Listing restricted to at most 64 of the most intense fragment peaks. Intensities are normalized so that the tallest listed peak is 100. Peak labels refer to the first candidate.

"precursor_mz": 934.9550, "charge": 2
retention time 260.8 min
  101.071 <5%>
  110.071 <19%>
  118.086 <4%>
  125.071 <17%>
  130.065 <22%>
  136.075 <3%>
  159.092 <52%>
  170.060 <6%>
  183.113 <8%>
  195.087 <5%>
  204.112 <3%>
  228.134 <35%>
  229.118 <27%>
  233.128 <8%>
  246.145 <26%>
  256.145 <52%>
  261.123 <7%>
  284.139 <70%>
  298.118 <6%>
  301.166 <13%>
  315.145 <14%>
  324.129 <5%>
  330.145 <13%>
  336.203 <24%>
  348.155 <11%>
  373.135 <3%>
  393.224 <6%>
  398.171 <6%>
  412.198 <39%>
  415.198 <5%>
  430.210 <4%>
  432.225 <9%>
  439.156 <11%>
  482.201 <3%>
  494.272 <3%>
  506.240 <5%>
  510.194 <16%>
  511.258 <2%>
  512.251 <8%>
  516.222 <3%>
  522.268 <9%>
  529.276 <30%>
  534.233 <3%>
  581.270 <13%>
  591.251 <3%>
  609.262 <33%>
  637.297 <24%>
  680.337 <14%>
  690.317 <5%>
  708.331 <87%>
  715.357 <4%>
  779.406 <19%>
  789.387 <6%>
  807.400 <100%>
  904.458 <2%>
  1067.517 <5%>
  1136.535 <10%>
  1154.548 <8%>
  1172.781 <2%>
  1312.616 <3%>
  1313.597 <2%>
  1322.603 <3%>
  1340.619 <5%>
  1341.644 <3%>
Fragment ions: [(101.071, "imm. Q"), (110.071, "imm. H"), (118.086, "y1"), (136.075, "imm. Y"), (159.092, "imm. W"), (195.087, "internal HG"), (228.134, "y2-H2O"), (229.118, "y2-NH3"), (233.128, "internal PY-CO"), (246.145, "y2"), (256.145, "internal WP-CO"), (261.123, "internal PY"), (284.139, "internal WP"), (315.145, "internal WQ"), (324.129, "internal HGE"), (330.145, "internal PYS-H2O"), (336.203, "b3"), (348.155, "internal PYS"), (373.135, "internal GEDA"), (393.224, "b4"), (412.198, "internal PWQ"), (415.198, "y3-NH3"), (432.225, "y3"), (439.156, "internal HGED"), (494.272, "a5"), (512.251, "y4-NH3"), (522.268, "b5"), (529.276, "y4"), (534.233, "internal PYSW"), (637.297, "b6"), (680.337, "a7"), (690.317, "b7-H2O"), (708.331, "b7"), (715.357, "y5"), (779.406, "a8"), (789.387, "b8-H2O"), (807.400, "b8"), (904.458, "b9"), (1067.517, "b10"), (1136.535, "b11-H2O"), (1154.548, "b11"), (1340.619, "b12")]
Hits:
- VVHGEDAVPYSWPWQV, 99%
Calculated monoisotopic mass: 1867.8893 Da
Error: +3.3 ppm
Explained intensity: 82%
Backbone bonds with an ion: 13 of 15
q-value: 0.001
Precursor neutral mass: 1867.895 Da
Termini: one end was not made by the enzyme
Order not fixed by the main ion series: V1-H3

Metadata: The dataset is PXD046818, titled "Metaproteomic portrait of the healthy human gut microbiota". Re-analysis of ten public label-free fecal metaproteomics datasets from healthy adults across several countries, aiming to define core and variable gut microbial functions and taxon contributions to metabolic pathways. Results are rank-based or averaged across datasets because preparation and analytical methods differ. Conditions of this sample: organism: human gut metagenome; material: feces; clinical group: healthy. Enzymatic digestion was performed using trypsin. Which instrument and fragmentation? orbitrap and HCD.